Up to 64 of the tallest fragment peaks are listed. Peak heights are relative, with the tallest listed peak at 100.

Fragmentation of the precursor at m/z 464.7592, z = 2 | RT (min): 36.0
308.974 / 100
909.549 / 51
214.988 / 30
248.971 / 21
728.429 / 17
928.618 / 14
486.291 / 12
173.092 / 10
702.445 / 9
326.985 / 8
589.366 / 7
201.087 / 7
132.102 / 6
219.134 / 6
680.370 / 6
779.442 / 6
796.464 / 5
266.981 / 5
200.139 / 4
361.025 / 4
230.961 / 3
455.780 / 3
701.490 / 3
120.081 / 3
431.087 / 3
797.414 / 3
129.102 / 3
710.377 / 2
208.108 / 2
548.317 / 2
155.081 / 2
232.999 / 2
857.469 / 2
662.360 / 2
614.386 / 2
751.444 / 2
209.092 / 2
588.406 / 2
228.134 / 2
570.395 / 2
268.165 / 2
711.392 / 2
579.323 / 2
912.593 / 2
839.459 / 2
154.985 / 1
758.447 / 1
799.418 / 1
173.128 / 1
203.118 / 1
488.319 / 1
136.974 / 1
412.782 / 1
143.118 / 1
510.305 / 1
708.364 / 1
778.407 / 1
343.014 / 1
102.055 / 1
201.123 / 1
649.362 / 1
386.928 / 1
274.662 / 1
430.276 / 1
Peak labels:
- 132.102: y1 +L
- 219.134: y2 +S
- 486.291: y5 +PGL
- 614.386: y6 +K
- 728.429: y7 +N
- 857.469: y8 +E
- 201.087: b2 +AE
- 710.377: b7
- 797.414: b8 +S
- 201.123: y2-H2O
- 839.459: y8-H2O
- 173.092: a2
- 102.055: immonium E
Best hit: AENKPGLSL (confidence 99%)
PTMs: none; Calculated monoisotopic mass: 927.5025 Da; Mass error: +1.4 ppm; Share of listed intensity explained: 18%; Bonds covered: 6 of 8; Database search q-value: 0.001; Source protein: Serine/threonine-protein kinase LMTK2 (LMTK2, Q8IWU2); Location: 774-782; Taxon: Homo sapiens; Precursor neutral mass: 927.504 Da; Order taken from the database: P5-L7

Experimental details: The sample was taken from Homo sapiens. Sample details: strain: C8166; material: T cell line cells; treatment: HIV-1 IIIB infection; extract: HLA class I-bound peptides (W6/32 immunoprecipitation). Measurement was carried out with no protease digestion. Spectra were acquired on Orbitrap Fusion Lumos.